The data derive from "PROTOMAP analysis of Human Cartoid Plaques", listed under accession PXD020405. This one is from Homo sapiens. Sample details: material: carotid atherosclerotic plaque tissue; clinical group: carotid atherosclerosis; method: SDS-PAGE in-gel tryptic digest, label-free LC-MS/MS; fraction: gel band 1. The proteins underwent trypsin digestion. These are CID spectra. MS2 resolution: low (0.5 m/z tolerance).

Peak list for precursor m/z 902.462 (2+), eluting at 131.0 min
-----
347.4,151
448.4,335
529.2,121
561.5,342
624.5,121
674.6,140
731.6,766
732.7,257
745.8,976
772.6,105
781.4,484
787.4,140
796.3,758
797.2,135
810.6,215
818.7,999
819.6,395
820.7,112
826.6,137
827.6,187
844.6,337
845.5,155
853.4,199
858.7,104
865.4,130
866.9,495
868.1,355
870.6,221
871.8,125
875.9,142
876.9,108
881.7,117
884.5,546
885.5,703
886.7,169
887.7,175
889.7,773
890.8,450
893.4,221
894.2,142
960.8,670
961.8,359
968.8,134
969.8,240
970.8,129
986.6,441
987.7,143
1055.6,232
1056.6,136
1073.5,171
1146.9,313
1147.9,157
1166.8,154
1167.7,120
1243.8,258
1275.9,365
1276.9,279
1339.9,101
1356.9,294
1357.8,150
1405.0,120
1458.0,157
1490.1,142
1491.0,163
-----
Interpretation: VNWEEE(+57.02)AASGLLTSLK (prob. 75%); alternatively VNWEE(+57.02)EAASGLLTSLK (prob. 15%)
These differ only in where the modification sits.
Measured neutral mass: 1802.909 Da
Annotated peaks (best match):
347.4	y3+
448.4	y4+
561.5	y5+
674.6	y6+
731.6	y7+
732.7	y7+ M+1
796.3	y14++
818.7	y8+
819.6	y8+ M+1
827.6	b6-NH3+
844.6	b6+
845.5	b6+ M+1
853.4	y15++
889.7	y9+
890.8	y9+ M+1
960.8	y10+
961.8	y10+ M+1
986.6	b8+
987.7	b8+ M+1
1055.6	b9-H2O+
1146.9	y11+
1147.9	y11+ M+1
1243.8	b11+
1275.9	y12+
1276.9	y12+ M+1
1339.9	b12-NH3+
1356.9	b12+
1357.8	b12+ M+1
1405.0	y13+
1458.0	b13+